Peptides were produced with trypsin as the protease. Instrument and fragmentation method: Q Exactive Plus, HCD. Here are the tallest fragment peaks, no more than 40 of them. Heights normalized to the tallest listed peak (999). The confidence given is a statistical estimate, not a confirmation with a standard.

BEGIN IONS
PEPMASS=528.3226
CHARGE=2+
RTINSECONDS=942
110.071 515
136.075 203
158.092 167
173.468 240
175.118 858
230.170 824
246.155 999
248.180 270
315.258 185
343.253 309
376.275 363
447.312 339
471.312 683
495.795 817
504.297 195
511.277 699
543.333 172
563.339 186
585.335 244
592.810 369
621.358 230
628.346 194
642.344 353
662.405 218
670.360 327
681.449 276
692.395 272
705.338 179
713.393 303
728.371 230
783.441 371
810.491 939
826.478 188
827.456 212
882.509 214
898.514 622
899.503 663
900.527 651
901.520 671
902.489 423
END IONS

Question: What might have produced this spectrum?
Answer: (tmt)-IQPLEAR (confidence 0.95)

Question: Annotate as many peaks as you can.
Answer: [(175.118, "y1"), (246.155, "y2"), (585.335, "y5"), (713.393, "y6"), (343.253, "b1"), (471.312, "b2"), (681.449, "b4"), (810.491, "b5"), (158.092, "y1-NH3"), (315.258, "a1"), (230.170, "tag ion")]